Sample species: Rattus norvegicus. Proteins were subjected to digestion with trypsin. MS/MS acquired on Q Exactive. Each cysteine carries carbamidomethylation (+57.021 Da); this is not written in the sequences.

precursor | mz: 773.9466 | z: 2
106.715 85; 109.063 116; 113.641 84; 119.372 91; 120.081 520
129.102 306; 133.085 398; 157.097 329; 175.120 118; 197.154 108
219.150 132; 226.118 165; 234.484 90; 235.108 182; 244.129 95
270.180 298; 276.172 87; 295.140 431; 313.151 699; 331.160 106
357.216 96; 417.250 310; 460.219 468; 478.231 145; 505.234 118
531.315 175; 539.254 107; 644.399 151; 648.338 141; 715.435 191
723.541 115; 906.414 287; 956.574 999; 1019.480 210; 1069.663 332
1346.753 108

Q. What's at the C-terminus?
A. Lysine, i.e. K.

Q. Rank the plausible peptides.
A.
  (+43.01)-LSSFIGAIAIGDLVK: 90%

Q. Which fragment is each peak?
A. 956.574 y10+ | 313.151 b3-H2O+ | 120.081 immonium F | 460.219 b4-H2O+ | 1069.663 y11+ | 157.097 b1+ | 129.102 a1+ | 715.435 y7+ | 235.108 internal SF | 531.315 y5+ | 226.118 b2-H2O+ | 644.399 y6+ | 478.231 b4+ | 648.338 b6+ | 331.160 b3+ | 244.129 b2+